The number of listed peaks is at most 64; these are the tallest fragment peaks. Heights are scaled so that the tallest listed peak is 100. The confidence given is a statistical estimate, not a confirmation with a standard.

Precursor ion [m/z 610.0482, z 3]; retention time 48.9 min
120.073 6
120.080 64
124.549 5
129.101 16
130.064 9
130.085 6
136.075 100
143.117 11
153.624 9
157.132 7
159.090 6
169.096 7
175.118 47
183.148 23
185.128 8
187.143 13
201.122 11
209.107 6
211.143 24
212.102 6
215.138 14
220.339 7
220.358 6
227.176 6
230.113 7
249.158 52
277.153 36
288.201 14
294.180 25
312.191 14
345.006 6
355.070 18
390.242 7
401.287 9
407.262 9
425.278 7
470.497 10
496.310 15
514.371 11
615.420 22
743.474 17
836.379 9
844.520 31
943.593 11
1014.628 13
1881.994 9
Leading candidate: LYLPLTLAVTQTLLIR
Match probability: 0.50
Other possibilities: IYLPLTLAVTQTLLIR, probability 0.50
The I/L forms fit the peaks equally well.
Annotation (top candidate): imm(Y) 136.075; int(LA-CO) 157.132; y1 175.118; int(LP-CO) 183.148; int(LA) 185.128; int(LT-CO) 187.143; int(VT) 201.122; int(LP) 211.143; int(TQ-H2O) 212.102; int(LT) 215.138; int(LL) 227.176; int(TQ) 230.113; a2 249.158; b2 277.153; y2 288.201; int(PLT-H2O) 294.180; int(PLT) 312.191; b3 390.242; y3 401.287; int(LPLT) 425.278; int(PLTLA) 496.310; y4 514.371; y5 615.420; y6 743.474; y7 844.520; y8 943.593; y9 1014.628

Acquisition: Conditions of this sample: organism: polyphosphate accumulating organism enrichment (Ca. Accumulibacter, Dechloromonas); material: extracellular polymeric substances of enrichment biomass; treatment: 13C-acetate labelling; medium: mineral medium with acetate and yeast extract; setting: anaerobic-aerobic sequencing batch reactor, end of aerobic phase; extract: alkaline EPS extraction (0.1 M NaOH, 80 °C). The digest was prepared with trypsin. Acquired on Q Exactive with HCD.